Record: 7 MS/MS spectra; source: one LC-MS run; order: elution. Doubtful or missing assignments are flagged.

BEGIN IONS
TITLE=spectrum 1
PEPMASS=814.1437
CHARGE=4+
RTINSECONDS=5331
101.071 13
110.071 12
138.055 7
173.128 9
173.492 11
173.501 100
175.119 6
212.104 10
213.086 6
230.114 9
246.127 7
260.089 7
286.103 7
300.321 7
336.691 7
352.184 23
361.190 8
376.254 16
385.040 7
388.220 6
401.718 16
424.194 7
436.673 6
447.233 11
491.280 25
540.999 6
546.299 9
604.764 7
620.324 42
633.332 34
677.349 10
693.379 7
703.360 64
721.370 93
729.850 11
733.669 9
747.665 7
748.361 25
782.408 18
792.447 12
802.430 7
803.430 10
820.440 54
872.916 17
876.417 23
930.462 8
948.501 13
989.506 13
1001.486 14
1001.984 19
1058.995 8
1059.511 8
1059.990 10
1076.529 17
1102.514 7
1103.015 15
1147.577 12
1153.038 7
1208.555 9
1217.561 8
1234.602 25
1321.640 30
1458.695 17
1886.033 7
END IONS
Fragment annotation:
ion	m/z
y1 +R	175.119
y4 +NAS	447.233
y5 +V	546.299
y6 +S	633.332
y7 +D	748.361
y8 +Q	876.417
y9 +L	989.506
y10 +S	1076.529
y11 +A	1147.577
y12 +S	1234.602
y13 +S	1321.640
y14 +H	1458.695
y14 2+	729.850
y17 2+ +SAQ	872.916
y20 2+ +GSI	1001.486
y21 2+ +D	1058.995
y22 2+ +S	1102.514
y23 2+ +T	1153.038
b1 +(tmtpro)-A	376.254
b2 +D	491.280
b3 +E	620.324
b4 +T	721.370
b5 +V	820.440
b6 +Q	948.501
y10-NH3	1059.511
y24-NH3 2+	1208.555
b4-H2O	703.360
b5-H2O	802.430
a4	693.379
a5	792.447
QT-H2O internal	212.104
QT internal	230.114
SDG internal	260.089
SAQH internal	424.194
immonium Q	101.071
immonium H	110.071
b5-H2O M+1	803.430
y20 2+ M+1	1001.984
y22 2+ M+1	1103.015
Putative peptide: (tmtpro)-ADETVQTSDGSISAQHSSASLQDSVNASR at M+1
Conf.: confident, 99%

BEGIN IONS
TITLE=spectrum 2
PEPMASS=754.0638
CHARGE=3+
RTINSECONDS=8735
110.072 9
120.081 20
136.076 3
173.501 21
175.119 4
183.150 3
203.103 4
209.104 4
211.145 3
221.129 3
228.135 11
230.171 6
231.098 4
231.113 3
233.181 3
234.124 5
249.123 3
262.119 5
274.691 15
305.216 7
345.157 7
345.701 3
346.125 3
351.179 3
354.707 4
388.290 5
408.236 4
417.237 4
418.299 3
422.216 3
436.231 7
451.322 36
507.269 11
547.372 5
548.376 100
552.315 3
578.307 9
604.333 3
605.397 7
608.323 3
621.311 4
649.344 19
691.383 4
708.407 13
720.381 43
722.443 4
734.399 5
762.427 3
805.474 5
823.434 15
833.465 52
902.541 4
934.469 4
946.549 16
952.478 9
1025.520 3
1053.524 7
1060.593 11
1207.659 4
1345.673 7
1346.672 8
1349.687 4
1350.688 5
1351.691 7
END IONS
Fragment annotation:
ion	m/z
y1 +K(tmtpro)	451.322
y2 +P	548.376
y2 2+	274.691
y3 +C(cam)	708.407
y3 2+	354.707
y4 +D	823.434
y5 +E	952.478
y6 +T	1053.524
b2 +VQ	228.135
b4 +AH	436.231
b5 +A	507.269
b6 +A	578.307
b7 +A	649.344
b8 +A	720.381
b9 +L	833.465
b9 2+	417.237
b10 +I	946.549
b11 +N	1060.593
b12 +F	1207.659
b12 2+	604.333
y3-NH3	691.383
y5-H2O	934.469
a4	408.236
a9	805.474
TE-CO internal	203.103
AH internal	209.104
FT-CO internal	221.129
TE internal	231.098
FT-H2O internal	231.113
NF-CO internal	234.124
FT internal	249.123
NF internal	262.119
TED internal	346.125
AHAA internal	351.179
immonium H	110.072
immonium F	120.081
whole tag	305.216
Putative peptide: VQAHAAAALINFTEDC(cam)PK(tmtpro)
Conf.: confident, 99%

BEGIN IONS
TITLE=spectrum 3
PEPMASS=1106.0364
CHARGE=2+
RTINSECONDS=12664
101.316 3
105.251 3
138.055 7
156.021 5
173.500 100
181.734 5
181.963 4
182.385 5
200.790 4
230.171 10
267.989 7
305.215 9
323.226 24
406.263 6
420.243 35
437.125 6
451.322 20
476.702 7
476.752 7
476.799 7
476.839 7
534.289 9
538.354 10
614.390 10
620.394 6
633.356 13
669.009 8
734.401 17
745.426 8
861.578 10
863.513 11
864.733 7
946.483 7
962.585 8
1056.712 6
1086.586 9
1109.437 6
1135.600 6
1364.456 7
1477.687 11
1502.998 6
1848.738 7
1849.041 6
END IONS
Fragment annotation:
ion	m/z
y1 +K(tmtpro)	451.322
y2 +Y	614.390
y3 +M	745.426
y9	1477.687
b1 +(tmtpro)-N(deam)	420.243
b2 +N	534.289
b3 +V	633.356
b4 +T	734.401
b6 +PD	946.483
whole tag	305.215
Putative peptide: (tmtpro)-N(deam)NVTPDMMEEMYK(tmtpro)
Conf.: confident, 98%

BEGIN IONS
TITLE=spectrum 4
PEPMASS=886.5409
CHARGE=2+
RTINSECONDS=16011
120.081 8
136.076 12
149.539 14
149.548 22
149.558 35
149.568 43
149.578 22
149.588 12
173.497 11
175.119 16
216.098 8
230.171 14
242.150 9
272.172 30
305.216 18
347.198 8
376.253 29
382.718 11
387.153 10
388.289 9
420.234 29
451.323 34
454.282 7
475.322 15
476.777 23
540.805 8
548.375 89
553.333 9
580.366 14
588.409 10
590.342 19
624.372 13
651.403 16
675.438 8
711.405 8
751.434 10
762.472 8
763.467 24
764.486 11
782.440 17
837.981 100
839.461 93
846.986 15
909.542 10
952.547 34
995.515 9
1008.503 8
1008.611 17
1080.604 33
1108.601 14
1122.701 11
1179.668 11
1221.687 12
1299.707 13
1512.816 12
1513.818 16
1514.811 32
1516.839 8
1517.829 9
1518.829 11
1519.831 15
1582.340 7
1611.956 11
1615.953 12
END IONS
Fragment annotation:
ion	m/z
y1 +K(tmtpro)	451.323
y2 +E	580.366
y3 +A	651.403
y4 +L	764.486
b1 +(tmtpro)-A	376.253
b2 +V	475.322
b3 +L	588.409
b4 +S	675.438
b5 +S	762.472
b6 +F	909.542
b7 +V	1008.611
immonium F	120.081
whole tag	305.216
Putative peptide: (tmtpro)-AVLSSFVLAEK(tmtpro)
Conf.: probable, 90%

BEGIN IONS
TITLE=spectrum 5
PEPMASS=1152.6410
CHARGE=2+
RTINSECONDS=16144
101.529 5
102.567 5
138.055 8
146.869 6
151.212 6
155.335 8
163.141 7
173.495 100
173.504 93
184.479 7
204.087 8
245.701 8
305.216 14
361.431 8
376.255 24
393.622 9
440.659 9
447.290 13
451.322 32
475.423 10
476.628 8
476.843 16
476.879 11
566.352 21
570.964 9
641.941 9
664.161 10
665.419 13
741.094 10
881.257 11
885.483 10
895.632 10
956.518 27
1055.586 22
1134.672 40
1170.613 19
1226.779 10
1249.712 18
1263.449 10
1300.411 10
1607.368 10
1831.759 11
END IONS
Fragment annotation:
ion	m/z
y1 +K(tmtpro)	451.322
y2 +D	566.352
y3 +V	665.419
y8	1134.672
y9 +N(deam)	1249.712
b1 +(tmtpro)-A	376.255
b2 +A	447.290
b6	885.483
b7 +A	956.518
b8 +V	1055.586
b9 +N(deam)	1170.613
whole tag	305.216
Putative peptide: (tmtpro)-AAFGSFAVN(deam)GPTTLVDK(tmtpro)
Conf.: probable, 90%

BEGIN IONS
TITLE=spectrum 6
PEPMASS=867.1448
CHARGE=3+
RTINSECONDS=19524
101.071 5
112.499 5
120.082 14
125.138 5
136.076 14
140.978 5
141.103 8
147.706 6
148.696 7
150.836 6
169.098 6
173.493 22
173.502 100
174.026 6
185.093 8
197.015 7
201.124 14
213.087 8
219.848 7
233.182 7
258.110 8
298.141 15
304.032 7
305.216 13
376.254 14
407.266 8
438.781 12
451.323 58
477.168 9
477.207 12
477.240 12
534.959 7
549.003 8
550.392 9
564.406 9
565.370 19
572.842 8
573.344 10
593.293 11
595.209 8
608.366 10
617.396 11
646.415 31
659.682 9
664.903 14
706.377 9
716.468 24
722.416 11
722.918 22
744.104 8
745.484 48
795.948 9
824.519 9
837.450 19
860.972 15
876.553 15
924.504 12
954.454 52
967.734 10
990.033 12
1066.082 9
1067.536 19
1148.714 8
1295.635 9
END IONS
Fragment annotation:
ion	m/z
y1 +K(tmtpro)	451.323
y2 +N	565.370
y5 +PTL	876.553
y5 2+	438.781
b1 +(tmtpro)-A	376.254
b6	954.454
b7 +I	1067.536
b9 +ID	1295.635
immonium F	120.082
whole tag	305.216
Putative peptide: (tmtpro)-AFNDSDIIDILSN(deam)PTLNK(tmtpro)
Conf.: possible, 50%
Next best: (tmtpro)-AFNDSDIIDILSNPTLNK(tmtpro) at M+1, unlikely, 30%; another sequence or form, unlikely, 20%
The 1 Da shift has two readings: isotope or deamidation.

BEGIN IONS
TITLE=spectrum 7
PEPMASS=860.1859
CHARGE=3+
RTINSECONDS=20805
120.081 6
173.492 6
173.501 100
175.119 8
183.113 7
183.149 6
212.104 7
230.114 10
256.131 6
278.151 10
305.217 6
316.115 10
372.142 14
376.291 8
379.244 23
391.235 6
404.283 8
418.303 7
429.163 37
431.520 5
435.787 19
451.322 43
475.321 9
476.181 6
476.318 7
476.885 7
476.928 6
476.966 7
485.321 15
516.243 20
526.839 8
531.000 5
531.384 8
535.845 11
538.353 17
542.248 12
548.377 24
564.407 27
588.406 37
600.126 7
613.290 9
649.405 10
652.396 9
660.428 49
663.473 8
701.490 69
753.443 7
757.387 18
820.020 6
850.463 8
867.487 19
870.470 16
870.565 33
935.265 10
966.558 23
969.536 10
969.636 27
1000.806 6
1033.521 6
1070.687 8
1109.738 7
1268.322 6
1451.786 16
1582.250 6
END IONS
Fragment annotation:
ion	m/z
y1 +K(tmtpro)	451.322
y2 +S	538.353
y3 +N	652.396
y4 +T	753.443
y5 +N	867.487
y6 +V	966.558
b1 +(tmtpro)-L	418.303
b2 +L	531.384
b3 +E	660.428
b5 +PL	870.565
b6 +V	969.636
b7 +T	1070.687
y5-NH3	850.463
whole tag	305.217
Putative peptide: (tmtpro)-LLEPLVTQVTTLVNTNSK(tmtpro)
Conf.: confident, 98%

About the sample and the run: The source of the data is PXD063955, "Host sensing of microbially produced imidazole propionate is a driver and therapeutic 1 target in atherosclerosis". The origin of the sample is Mus musculus. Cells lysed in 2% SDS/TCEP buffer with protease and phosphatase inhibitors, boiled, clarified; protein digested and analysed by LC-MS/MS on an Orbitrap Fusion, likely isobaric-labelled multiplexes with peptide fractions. The digestion used trypsin. Peptides were fragmented with HCD and the spectra were recorded on Orbitrap Fusion.